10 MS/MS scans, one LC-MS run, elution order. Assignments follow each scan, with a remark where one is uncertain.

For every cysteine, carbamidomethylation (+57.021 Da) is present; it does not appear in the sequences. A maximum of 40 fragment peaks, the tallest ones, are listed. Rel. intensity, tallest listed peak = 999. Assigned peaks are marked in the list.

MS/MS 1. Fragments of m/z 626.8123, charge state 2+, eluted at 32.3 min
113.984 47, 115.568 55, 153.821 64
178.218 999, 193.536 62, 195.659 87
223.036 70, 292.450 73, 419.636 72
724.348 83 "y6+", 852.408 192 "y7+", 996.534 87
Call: GTK(gg)QEETFAK, probability 60%
Neutral mass: 1251.610 Da

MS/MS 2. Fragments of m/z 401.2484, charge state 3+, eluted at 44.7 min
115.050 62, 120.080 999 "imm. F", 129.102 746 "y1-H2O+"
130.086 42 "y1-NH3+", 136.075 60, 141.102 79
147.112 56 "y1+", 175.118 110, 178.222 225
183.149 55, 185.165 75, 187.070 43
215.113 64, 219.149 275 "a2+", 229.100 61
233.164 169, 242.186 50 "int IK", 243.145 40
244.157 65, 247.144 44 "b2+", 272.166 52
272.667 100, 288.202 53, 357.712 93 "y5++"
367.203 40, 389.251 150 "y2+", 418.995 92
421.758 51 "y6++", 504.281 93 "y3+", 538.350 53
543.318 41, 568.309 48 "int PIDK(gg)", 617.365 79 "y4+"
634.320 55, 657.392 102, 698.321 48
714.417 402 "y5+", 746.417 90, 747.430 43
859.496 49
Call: FVIKPIDK(gg)K, probability 99%
Explained intensity: 62%; Bonds covered: 7 of 8; Neutral mass: 1200.723 Da

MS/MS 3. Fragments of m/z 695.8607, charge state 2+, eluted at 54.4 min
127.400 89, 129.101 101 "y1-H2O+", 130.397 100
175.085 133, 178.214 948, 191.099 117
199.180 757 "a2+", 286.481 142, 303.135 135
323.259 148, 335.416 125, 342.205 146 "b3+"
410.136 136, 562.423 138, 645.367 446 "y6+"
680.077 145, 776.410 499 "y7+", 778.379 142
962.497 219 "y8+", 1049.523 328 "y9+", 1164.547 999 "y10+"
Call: LIDSWMGK(gg)GAAK, probability 85%
Explained intensity: 58%; Bonds covered: 5 of 11; From protein: ATP-dependent DNA helicase Q1 (RECQL, P46063); Protein positions: 515-526; Neutral mass: 1389.707 Da

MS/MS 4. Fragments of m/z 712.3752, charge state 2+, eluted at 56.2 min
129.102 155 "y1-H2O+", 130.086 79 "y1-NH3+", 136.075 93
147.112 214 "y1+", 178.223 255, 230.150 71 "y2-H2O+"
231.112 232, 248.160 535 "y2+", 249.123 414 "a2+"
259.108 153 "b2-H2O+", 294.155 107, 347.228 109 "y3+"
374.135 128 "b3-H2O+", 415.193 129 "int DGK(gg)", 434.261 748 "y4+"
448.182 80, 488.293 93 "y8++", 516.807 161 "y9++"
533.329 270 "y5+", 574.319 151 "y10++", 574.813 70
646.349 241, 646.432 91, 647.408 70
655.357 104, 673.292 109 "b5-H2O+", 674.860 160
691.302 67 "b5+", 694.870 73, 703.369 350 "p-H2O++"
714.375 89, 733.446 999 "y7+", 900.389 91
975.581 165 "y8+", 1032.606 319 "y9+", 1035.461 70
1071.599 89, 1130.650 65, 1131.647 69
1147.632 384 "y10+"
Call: EFDGK(gg)SLVSVTK, probability 99%
Explained intensity: 74%; Bonds covered: 9 of 11; Neutral mass: 1422.736 Da

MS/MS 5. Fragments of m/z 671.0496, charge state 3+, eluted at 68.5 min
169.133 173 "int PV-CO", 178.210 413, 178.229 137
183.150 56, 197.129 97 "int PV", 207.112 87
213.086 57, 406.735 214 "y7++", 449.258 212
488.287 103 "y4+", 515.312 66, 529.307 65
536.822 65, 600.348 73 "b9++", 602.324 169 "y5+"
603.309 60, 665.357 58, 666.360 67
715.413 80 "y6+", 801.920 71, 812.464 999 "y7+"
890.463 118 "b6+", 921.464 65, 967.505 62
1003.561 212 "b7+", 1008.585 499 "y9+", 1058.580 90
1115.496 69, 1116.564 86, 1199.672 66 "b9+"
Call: KLENYK(gg)IPVPINAELR, probability 50% / K(gg)LENYKIPVPINAELR, probability 40%
Localization is not certain.
From protein: TATA-binding protein-associated factor 172 (BTAF1, O14981); Protein positions: 1252-1267; Neutral mass: 2010.127 Da

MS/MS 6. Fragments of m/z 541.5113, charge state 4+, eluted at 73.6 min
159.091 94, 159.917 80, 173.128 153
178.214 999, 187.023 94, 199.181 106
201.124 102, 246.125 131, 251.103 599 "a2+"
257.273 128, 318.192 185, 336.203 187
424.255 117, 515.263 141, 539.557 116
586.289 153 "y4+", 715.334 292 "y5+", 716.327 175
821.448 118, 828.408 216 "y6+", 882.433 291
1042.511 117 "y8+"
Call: DYGK(gg)ESQAKDVIEEYFK, probability 50% / DYGKESQAK(gg)DVIEEYFK, probability 40%
Localization is not certain.
From protein: Small ribosomal subunit protein eS12 (RPS12, P25398); Protein positions: 113-129; Neutral mass: 2162.016 Da

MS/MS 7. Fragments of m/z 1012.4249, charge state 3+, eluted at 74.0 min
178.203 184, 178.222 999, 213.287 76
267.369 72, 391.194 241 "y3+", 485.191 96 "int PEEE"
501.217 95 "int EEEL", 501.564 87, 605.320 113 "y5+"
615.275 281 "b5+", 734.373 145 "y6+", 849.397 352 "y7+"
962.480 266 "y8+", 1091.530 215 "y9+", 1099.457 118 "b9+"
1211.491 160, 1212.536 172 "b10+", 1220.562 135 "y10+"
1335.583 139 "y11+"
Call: GDAEK(gg)PEEELEEDDDEELDETLSER, probability 90%
Explained intensity: 60%; Bonds covered: 11 of 24; From protein: Mitochondrial import receptor subunit TOM22 homolog (TOMM22, Q9NS69); Protein positions: 23-47; Neutral mass: 3034.253 Da

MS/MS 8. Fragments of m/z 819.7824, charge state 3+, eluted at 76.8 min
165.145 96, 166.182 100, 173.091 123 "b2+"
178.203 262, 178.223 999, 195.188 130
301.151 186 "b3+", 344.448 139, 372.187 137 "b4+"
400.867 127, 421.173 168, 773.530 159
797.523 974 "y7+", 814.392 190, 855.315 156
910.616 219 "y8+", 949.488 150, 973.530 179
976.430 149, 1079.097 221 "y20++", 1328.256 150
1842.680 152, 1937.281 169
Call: TAQALSSGSGSQETK(gg)IPISLVLR, probability 60%
Neutral mass: 2456.325 Da

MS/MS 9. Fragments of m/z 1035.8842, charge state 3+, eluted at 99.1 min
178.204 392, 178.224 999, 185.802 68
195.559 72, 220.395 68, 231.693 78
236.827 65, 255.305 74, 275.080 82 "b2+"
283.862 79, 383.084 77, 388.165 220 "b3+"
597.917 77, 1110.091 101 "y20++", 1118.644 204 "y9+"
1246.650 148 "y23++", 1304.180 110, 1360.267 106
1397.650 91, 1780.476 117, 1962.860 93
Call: CNLLLSSVSIALGNTGCQVPLFVQIHHK, probability 60%
Neutral mass: 3104.631 Da

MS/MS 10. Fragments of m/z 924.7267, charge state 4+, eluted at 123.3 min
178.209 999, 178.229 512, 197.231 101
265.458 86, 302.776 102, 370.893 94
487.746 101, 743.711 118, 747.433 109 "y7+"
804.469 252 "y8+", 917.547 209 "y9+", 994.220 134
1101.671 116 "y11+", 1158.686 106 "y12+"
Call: QDVYDLLK(gg)TNLYQDDAVTGEAAGLALGLVMLGSK, probability 60%
Neutral mass: 3694.878 Da

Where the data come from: This sample is of Homo sapiens origin. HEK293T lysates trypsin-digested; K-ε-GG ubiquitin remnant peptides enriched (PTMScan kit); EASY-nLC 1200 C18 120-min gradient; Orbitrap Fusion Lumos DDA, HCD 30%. Conditions of this sample: strain: HEK293T; material: cells; genotype: mysterin RING finger mutant (H4014N) overexpression; extract: K-ε-GG ubiquitin remnant peptide enrichment. Proteins were subjected to digestion with trypsin. Mass spectrometer: Orbitrap Fusion Lumos. Fragmentation method: HCD.